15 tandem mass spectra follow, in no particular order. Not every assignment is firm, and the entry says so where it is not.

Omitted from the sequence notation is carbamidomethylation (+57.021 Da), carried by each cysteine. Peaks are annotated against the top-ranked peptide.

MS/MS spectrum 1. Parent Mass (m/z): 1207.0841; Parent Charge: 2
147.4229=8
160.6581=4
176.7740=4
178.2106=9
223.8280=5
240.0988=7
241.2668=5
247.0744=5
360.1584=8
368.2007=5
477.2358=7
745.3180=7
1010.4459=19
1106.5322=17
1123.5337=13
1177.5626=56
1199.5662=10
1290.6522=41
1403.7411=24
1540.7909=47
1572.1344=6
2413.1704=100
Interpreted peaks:
  477.2358 y4+
  1106.5322 y9+
  1177.5626 y10+ +A
  1290.6522 y11+ +L
  1403.7411 y12+ +L
  1540.7909 y13+ +H
  247.0744 b2+ +DM
  360.1584 b3+ +I
  745.3180 b6+ +EQQ
  1010.4459 b8+ +QH
  1123.5337 b9+ +L
  2413.1704 p+
Candidate: DMIEQQQHLLAMEQQIQSSR
Posterior probability: 90%
Modifications: none | Intensity explained: 85% | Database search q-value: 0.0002 | Protein: Uncharacterized protein LOC113505135 (LOC113505135, A0A7E5WSA1) | Precursor neutral mass: 2412.154 Da

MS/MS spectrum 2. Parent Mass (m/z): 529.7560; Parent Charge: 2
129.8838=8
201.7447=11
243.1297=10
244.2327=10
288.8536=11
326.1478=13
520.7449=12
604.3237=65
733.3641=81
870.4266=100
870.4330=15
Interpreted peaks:
  604.3237 y5+
  733.3641 y6+ +E
  870.4266 y7+ +H
  326.1478 b3+ +STH
  520.7449 p-H2O++
Candidate: STHEGMLQR
Posterior probability: 90%
Modifications: none | Intensity explained: 80% | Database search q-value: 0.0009 | Precursor neutral mass: 1057.497 Da

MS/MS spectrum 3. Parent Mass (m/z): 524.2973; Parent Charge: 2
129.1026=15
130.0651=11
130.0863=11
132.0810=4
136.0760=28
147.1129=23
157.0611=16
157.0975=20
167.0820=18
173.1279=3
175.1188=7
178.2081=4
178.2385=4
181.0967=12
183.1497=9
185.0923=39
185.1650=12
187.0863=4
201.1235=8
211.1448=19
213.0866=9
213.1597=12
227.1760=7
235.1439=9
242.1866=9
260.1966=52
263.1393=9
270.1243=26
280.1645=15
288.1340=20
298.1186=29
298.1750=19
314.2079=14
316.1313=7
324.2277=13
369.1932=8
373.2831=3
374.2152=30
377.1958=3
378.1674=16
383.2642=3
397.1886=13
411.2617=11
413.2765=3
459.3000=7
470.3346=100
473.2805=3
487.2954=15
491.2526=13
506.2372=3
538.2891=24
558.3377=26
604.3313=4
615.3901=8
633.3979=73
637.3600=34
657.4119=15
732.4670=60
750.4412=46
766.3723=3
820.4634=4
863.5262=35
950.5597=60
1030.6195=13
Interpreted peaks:
  147.1129 y1+ +K
  260.1966 y2+ +I
  373.2831 y3+ +L
  470.3346 y4+ +P
  633.3979 y5+ +Y
  732.4670 y6+ +V
  316.1313 b2+ +EW
  129.1026 y1-H2O+
  130.0863 y1-NH3+
  242.1866 y2-H2O+
  298.1186 b2-H2O+
  397.1886 b3-H2O+
  288.1340 a2+
  324.2277 int. PLI
  473.2805 int. VYPL
  487.2954 int. YPLI
  136.0760 Imm-Y
Candidate: EWVYPLIK
Posterior probability: 99%
Modifications: none | Intensity explained: 41% | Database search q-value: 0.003 | Protein: Protein FAN-like (LOC113493232, A0A7E5VF10) | Precursor neutral mass: 1046.580 Da

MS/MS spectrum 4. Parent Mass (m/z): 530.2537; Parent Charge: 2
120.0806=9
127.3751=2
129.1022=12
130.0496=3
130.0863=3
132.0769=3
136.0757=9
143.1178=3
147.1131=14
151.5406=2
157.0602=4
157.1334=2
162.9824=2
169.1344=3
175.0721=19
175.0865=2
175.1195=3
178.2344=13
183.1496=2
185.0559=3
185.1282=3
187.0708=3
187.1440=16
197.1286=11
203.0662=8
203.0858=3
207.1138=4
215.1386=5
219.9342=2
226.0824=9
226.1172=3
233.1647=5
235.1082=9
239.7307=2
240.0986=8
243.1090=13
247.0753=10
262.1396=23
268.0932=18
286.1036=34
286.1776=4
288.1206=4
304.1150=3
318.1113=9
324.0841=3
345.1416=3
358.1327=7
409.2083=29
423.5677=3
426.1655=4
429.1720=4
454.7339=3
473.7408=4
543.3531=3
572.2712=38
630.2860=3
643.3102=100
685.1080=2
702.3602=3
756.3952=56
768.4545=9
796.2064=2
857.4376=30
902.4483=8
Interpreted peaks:
  147.1131 y1+ +K
  262.1396 y2+ +D
  409.2083 y3+ +F
  572.2712 y4+ +Y
  643.3102 y5+ +A
  756.3952 y6+ +L
  857.4376 y7+ +T
  203.0662 b2+ +DS
  304.1150 b3+ +T
  129.1022 y1-H2O+
  130.0863 y1-NH3+
  185.0559 b2-H2O+
  286.1036 b3-H2O+
  175.0721 a2+
  157.1334 int. LA-CO
  185.1282 int. LA
  187.1440 int. TL-CO
  197.1286 int. TL-H2O
  207.1138 int. AY-CO
  215.1386 int. TL
  235.1082 int. AY
  286.1776 int. TLA
  426.1655 int. YFD
  120.0806 Imm-F
  136.0757 Imm-Y
Candidate: DSTLAYFDK
Posterior probability: 99%
Modifications: none | Intensity explained: 71% | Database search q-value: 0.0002 | Precursor neutral mass: 1058.493 Da

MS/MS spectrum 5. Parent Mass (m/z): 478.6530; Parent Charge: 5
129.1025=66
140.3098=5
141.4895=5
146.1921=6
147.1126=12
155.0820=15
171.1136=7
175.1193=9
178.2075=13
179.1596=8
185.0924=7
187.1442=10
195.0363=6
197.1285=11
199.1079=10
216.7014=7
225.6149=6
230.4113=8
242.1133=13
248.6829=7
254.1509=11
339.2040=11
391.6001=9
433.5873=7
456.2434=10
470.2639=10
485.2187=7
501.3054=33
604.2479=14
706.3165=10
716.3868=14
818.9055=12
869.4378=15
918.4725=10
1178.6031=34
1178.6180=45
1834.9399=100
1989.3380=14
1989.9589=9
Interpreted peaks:
  147.1126 y1+ +K
  501.3054 y5+
  1178.6180 y11+
  818.9055 y15++
  869.4378 y16++ +T
  1834.9399 y17+ +P
  456.2434 b5+
  129.1025 y1-H2O+
  197.1285 b2-H2O+
  187.1442 a2+
  155.0820 int. PG
  171.1136 int. PT-CO
  185.0924 int. SP
  199.1079 int. PT
  242.1133 int. SPG
  254.1509 int. PGV
Candidate: LTSPGVPTNDTKPHDEAKPGSIK
Posterior probability: 90%
Modifications: none | Intensity explained: 62% | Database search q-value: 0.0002 | Protein: Transcription factor GAGA-like isoform X1 (LOC113499264, A0A7E5W4E5) | Precursor neutral mass: 2388.229 Da

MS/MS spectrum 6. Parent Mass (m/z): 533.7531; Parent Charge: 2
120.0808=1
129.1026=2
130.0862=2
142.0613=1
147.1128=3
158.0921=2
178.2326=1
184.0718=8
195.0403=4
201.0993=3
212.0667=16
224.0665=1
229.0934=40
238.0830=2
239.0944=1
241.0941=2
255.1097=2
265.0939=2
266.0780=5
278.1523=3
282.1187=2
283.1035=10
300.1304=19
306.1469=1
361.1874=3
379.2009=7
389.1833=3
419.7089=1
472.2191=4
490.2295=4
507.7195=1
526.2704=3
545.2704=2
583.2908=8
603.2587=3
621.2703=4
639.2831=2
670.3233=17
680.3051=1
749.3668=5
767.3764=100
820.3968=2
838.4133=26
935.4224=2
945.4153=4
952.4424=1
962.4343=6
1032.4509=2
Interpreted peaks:
  147.1128 y1+ +K
  278.1523 y2+ +M
  379.2009 y3+ +T
  526.2704 y4+ +F
  583.2908 y5+ +G
  670.3233 y6+ +S
  767.3764 y7+ +P
  838.4133 y8+ +A
  419.7089 y8++
  229.0934 b2+ +NN
  300.1304 b3+ +A
  129.1026 y1-H2O+
  130.0862 y1-NH3+
  361.1874 y3-H2O+
  749.3668 y7-H2O+
  820.3968 y8-H2O+
  935.4224 y9-NH3+
  212.0667 b2-NH3+
  282.1187 b3-H2O+
  283.1035 b3-NH3+
  201.0993 a2+
  306.1469 int. GFT
  389.1833 int. PSGF
  490.2295 int. PSGFT
  621.2703 int. PSGFTM
  120.0808 Imm-F
Candidate: NNAPSGFTMK
Posterior probability: 99%
Modifications: none | Intensity explained: 83% | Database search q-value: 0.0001 | Protein: Nuclear export mediator factor NEMF (LOC113504953, A0A7E5WRL0) | Precursor neutral mass: 1065.492 Da

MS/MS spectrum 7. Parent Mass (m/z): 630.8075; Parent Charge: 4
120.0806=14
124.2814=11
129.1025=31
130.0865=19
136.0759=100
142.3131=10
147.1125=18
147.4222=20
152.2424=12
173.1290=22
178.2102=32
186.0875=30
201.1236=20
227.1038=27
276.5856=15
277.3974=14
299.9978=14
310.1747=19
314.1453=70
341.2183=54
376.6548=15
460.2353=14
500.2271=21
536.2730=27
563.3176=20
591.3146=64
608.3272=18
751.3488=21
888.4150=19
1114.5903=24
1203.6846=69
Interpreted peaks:
  147.1125 y1+ +K
  310.1747 y2+ +Y
  536.2730 y4+ +PE
  888.4150 y7+ +HQS
  1114.5903 y9+ +LI
  591.3146 b5+
  751.3488 b6+ +C
  129.1025 y1-H2O+
  130.0865 y1-NH3+
  563.3176 a5+
  341.2183 int. VQL
  136.0759 Imm-Y
Candidate: KLEGYCSPEDVQLIHQSPEYK
Posterior probability: 90%
Modifications: only the fixed ones | Intensity explained: 48% | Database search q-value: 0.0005 | Protein: Conserved oligomeric Golgi complex subunit 2 (LOC113498660, A0A7E5W2Q7) | Precursor neutral mass: 2519.201 Da

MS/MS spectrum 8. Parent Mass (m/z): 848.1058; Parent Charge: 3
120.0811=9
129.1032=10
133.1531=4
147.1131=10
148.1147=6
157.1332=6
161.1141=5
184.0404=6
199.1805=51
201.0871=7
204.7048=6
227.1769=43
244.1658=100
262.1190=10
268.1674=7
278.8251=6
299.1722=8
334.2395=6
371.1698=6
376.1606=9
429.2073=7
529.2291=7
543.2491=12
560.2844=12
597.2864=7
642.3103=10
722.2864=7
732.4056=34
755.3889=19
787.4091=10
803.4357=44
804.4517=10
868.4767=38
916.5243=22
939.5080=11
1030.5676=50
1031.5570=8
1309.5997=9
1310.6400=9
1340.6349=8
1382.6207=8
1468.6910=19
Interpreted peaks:
  147.1131 y1+ +K
  244.1658 y2+ +P
  732.4056 y6+
  803.4357 y7+ +A
  916.5243 y8+ +L
  1030.5676 y9+ +N
  227.1769 b2+ +II
  755.3889 b7+
  868.4767 b8+ +I
  939.5080 b9+ +A
  129.1032 y1-H2O+
  1382.6207 b13-NH3+
  199.1805 a2+
  201.0871 int. AE
  262.1190 int. FN
  299.1722 int. NIA
  376.1606 int. FNN
  120.0811 Imm-F
Candidate: IIVGEENIAEEDSINLAFNNIPK
Posterior probability: 90%
Modifications: none | Intensity explained: 71% | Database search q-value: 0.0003 | Protein: Rab11 family-interacting protein 2-like (LOC113496612, A0A7E5VTP8) | Precursor neutral mass: 2541.296 Da

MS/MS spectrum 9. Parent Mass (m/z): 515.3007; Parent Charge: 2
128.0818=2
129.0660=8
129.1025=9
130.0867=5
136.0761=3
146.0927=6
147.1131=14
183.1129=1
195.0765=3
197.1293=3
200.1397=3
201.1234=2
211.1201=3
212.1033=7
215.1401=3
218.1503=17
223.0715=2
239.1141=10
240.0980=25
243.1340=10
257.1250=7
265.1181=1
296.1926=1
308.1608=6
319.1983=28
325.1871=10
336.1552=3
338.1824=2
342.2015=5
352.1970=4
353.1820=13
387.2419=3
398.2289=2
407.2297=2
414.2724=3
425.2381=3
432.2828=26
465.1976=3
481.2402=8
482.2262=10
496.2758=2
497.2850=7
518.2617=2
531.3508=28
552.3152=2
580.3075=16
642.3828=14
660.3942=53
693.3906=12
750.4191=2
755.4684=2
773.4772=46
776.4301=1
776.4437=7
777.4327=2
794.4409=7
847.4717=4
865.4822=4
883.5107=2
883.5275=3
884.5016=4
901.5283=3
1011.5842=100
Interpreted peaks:
  147.1131 y1+ +K
  218.1503 y2+ +A
  319.1983 y3+ +T
  432.2828 y4+ +L
  531.3508 y5+ +V
  660.3942 y6+ +E
  773.4772 y7+ +I
  387.2419 y7++
  901.5283 y8+ +Q
  257.1250 b2+ +QQ
  129.1025 y1-H2O+
  130.0867 y1-NH3+
  200.1397 y2-H2O+
  201.1234 y2-NH3+
  414.2724 y4-H2O+
  642.3828 y6-H2O+
  755.4684 y7-H2O+
  883.5275 y8-H2O+
  884.5016 y8-NH3+
  239.1141 b2-H2O+
  240.0980 b2-NH3+
  352.1970 b3-H2O+
  353.1820 b3-NH3+
  481.2402 b4-H2O+
  482.2262 b4-NH3+
  580.3075 b5-H2O+
  693.3906 b6-H2O+
  794.4409 b7-H2O+
  865.4822 b8-H2O+
  197.1293 int. LT-H2O
  215.1401 int. LT
  243.1340 int. IE
  342.2015 int. IEV
Candidate: QQIEVLTAK
Posterior probability: 99%
Modifications: none | Intensity explained: 67% | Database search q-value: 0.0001 | Precursor neutral mass: 1028.587 Da

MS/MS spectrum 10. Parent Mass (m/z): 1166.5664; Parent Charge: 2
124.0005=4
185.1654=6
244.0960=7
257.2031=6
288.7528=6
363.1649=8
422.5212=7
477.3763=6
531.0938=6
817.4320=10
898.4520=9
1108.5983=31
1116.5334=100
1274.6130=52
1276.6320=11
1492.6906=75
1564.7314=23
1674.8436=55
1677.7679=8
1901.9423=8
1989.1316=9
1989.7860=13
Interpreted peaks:
  817.4320 y7+
  1116.5334 y10+ +PSD
  1274.6130 y12+ +SA
  1492.6906 y14+ +SM
  185.1654 a2+
Candidate: LVAEDQLASMSAPSDIQAMQAR
Posterior probability: 60%
Precursor neutral mass: 2331.118 Da

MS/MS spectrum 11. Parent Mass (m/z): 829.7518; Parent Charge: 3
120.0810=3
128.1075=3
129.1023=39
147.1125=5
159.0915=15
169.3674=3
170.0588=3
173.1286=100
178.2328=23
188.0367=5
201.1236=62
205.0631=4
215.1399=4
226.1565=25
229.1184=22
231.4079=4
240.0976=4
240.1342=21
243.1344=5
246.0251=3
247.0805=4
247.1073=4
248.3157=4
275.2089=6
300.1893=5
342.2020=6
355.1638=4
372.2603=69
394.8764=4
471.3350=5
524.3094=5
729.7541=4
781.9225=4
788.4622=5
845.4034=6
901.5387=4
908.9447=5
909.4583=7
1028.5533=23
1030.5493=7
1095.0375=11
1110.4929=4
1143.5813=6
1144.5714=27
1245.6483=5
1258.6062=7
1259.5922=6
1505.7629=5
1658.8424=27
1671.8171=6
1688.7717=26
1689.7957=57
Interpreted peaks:
  147.1125 y1+ +K
  275.2089 y2+ +K
  372.2603 y3+ +P
  471.3350 y4+ +V
  1028.5533 y9+
  1143.5813 y10+ +D
  1258.6062 y11+ +D
  1688.7717 y15+
  908.9447 y16++ +K
  201.1236 b2+ +TV
  300.1893 b3+ +V
  129.1023 y1-H2O+
  524.3094 b5-H2O+
  173.1286 a2+
  215.1399 int. EL-CO
  226.1565 int. KP
  229.1184 int. VE
  243.1344 int. EL
  342.2020 int. VEL
  120.0810 Imm-F
  159.0915 Imm-W
Candidate: TVVELEKPADFDDGGWQEVPKK
Posterior probability: 99%
Modifications: none | Intensity explained: 61% | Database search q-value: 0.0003 | Protein: Uncharacterized protein DDB_G0286299-like (LOC113496811, A0A7E5VV10) | Precursor neutral mass: 2486.234 Da

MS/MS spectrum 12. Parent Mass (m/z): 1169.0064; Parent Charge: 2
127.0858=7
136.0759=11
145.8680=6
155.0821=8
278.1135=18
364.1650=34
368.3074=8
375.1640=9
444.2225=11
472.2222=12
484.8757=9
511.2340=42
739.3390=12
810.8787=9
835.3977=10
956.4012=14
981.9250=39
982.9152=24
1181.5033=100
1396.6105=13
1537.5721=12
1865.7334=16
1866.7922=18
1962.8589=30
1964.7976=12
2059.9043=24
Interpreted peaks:
  364.1650 y3+ +CGK
  511.2340 y4+ +F
  739.3390 y6+ +EV
  956.4012 y8+ +GC
  1181.5033 y11+ +PGA
  1396.6105 y14+ +GGT
  1962.8589 y19+
  981.9250 y19++
  2059.9043 y20+ +P
  278.1135 b3+ +YGG
  375.1640 b4+ +P
  472.2222 b5+ +P
  444.2225 a5+
  127.0858 int. GP-CO
  155.0821 int. GP
  136.0759 Imm-Y
Candidate: YGGPPPGWEGGTPGAGCEVFCGK
Posterior probability: 90%
Modifications: only the fixed ones | Intensity explained: 76% | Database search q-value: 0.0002 | Precursor neutral mass: 2335.998 Da

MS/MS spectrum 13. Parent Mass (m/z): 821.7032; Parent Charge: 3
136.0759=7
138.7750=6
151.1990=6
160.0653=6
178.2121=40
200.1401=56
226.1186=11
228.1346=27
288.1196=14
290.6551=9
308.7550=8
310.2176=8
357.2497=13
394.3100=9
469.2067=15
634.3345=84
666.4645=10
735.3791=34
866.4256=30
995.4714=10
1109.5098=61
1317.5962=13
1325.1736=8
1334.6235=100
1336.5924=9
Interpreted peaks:
  634.3345 y5+
  735.3791 y6+ +T
  866.4256 y7+ +M
  995.4714 y8+ +E
  1109.5098 y9+ +N
  1334.6235 y11+ +PQ
  228.1346 b2+ +NI
  1317.5962 y11-NH3+
  1336.5924 b11-H2O+
  200.1401 a2+
  226.1186 int. PQ
  469.2067 int. PQNE
  136.0759 Imm-Y
Candidate: NIEFDSYM[Oxidation]IPQNEMTPTNFR
Posterior probability: 90%
Modifications: oxidation on M8 | Intensity explained: 77% | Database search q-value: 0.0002 | Precursor neutral mass: 2462.088 Da

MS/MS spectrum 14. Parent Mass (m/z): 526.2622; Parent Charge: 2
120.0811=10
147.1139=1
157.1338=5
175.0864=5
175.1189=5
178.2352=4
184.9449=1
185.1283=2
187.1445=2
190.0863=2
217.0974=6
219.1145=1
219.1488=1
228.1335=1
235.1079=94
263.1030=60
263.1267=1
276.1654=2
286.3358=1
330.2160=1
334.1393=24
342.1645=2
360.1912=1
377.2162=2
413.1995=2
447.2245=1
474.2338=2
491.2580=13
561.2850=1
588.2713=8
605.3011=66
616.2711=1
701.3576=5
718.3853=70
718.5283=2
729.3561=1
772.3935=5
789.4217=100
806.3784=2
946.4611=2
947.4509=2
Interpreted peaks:
  175.1189 y1+ +R
  276.1654 y2+ +T
  377.2162 y3+ +T
  491.2580 y4+ +N
  605.3011 y5+ +N
  718.3853 y6+ +L
  789.4217 y7+ +A
  263.1030 b2+ +DF
  334.1393 b3+ +A
  447.2245 b4+ +L
  360.1912 y3-NH3+
  474.2338 y4-NH3+
  588.2713 y5-NH3+
  701.3576 y6-NH3+
  772.3935 y7-NH3+
  235.1079 a2+
  157.1338 int. AL-CO
  185.1283 int. AL
  219.1145 int. FA
  228.1335 int. LN
  120.0811 Imm-F
Candidate: DFALNNTTR
Posterior probability: 99%
Modifications: none | Intensity explained: 92% | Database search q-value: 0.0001 | Protein: FAD-dependent oxidoreductase domain-containing protein 1 (LOC113501368, A0A7E5WCZ6) | Precursor neutral mass: 1050.510 Da

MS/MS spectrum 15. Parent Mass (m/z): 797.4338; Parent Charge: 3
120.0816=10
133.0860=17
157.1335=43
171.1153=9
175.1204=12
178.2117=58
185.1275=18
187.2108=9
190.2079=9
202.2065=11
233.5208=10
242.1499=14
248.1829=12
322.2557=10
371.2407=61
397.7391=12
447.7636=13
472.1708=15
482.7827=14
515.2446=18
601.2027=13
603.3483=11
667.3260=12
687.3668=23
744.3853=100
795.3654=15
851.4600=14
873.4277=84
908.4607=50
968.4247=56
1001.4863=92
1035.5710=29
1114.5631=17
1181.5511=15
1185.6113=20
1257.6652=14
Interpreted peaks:
  175.1204 y1+ +R
  371.2407 y3+ +PV
  687.3668 y6+ +GCV
  744.3853 y7+ +G
  873.4277 y8+ +E
  1001.4863 y9+ +Q
  1114.5631 y10+ +L
  1185.6113 y11+ +A
  185.1275 b2+ +AL
  1035.5710 b11+
  157.1335 a2+
  171.1153 int. AV
  242.1499 int. QL
Candidate: ALIDPAAQLAAVAALQEGGCVPVR
Posterior probability: 90%
Modifications: only the fixed ones | Intensity explained: 56% | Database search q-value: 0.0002 | Protein: Fatty acid synthase (LOC113498344, A0A7E5W0P0) | Precursor neutral mass: 2389.280 Da

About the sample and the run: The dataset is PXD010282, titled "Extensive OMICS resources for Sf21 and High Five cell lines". Species listed for the study: Spodoptera frugiperda and Trichoplusia ni. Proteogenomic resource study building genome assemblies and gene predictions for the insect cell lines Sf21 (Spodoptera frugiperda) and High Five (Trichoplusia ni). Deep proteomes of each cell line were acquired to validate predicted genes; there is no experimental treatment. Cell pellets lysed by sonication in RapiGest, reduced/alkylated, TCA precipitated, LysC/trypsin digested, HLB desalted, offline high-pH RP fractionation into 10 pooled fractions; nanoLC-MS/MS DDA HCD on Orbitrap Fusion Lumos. The sample was digested using trypsin. Note that fragments of known charge are reported as if singly charged.